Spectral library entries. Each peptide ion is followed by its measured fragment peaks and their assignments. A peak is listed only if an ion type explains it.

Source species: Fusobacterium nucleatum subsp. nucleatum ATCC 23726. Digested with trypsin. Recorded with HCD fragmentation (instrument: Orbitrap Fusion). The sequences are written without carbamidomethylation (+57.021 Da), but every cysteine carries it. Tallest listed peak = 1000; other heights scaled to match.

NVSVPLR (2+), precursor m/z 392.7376
86.096: 141 [imm(L/I)],
87.055: 45 [a1],
158.093: 58 [y1-NH3],
175.119: 482 [y1],
183.149: 126 [PL-CO internal],
186.124: 955 [a2],
211.144: 136 [PL internal],
214.119: 111 [b2],
271.178: 78 [y2-NH3],
283.142: 66 [b3-H2O],
288.204: 53 [y2],
368.230: 506 [y3-NH3],
385.256: 506 [y3],
484.325: 108 [y4],
571.355: 1000 [y5]
Conf.: high

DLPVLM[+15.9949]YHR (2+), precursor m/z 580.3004
136.076: 321 [imm(Y)],
175.119: 423 [y1],
201.123: 1000 [a2],
229.120: 220 [b2],
466.245: 742 [y7++],
475.239: 165 [y3],
558.274: 218 [y4-CH4SO],
622.271: 137 [y4],
671.364: 481 [y5-CH4SO],
735.359: 547 [y5],
770.435: 193 [y6-CH4SO],
834.428: 213 [y6],
867.484: 525 [y7-CH4SO],
931.481: 292 [y7]
Conf.: high